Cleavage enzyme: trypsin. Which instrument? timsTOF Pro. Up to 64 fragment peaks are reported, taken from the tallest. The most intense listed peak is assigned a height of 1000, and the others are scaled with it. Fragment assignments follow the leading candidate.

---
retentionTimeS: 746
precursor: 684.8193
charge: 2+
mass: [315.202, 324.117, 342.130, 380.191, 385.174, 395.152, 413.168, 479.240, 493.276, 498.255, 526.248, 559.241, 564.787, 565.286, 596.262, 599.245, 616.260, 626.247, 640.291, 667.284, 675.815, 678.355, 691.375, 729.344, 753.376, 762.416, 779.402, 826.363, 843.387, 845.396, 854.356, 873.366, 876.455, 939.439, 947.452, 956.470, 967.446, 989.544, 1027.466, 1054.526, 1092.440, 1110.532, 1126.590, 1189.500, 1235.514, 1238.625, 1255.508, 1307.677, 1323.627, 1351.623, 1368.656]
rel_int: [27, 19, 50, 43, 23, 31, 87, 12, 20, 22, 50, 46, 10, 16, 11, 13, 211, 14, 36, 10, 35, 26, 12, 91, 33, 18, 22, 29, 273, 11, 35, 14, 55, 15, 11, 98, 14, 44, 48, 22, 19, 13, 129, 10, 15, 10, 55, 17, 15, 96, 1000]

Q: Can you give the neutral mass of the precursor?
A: A neutral mass of 1367.624 Da follows from (m/z − 1.00728) × 2.

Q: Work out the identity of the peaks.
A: 324.117 -> b3-H2O, 342.130 -> b3, 385.174 -> a4, 395.152 -> b4-H2O, 413.168 -> b4, 498.255 -> a5, 526.248 -> b5, 559.241 -> y4, 564.787 -> y10²⁺, 616.260 -> y5, 640.291 -> b6, 675.815 -> precursor-H2O²⁺, 729.344 -> y6, 753.376 -> b7, 826.363 -> y7-NH3, 843.387 -> y7, 939.439 -> y8-NH3, 947.452 -> b9, 956.470 -> y8, 1110.532 -> y10-H2O

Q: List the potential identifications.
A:
1. (-17.03)-QETAINIGHSC(+57.02)R, probability 99%
Likely also present: IEHLNATFQPAK, charge 2, m/z 684.87; its peaks: 315.202 -> y3, 380.191 -> b3, 493.276 -> b4, 678.355 -> b6, 691.375 -> y6, 762.416 -> y7, 779.402 -> b7, 876.455 -> y8, 989.544 -> y9, 1054.526 -> b9, 1126.590 -> y10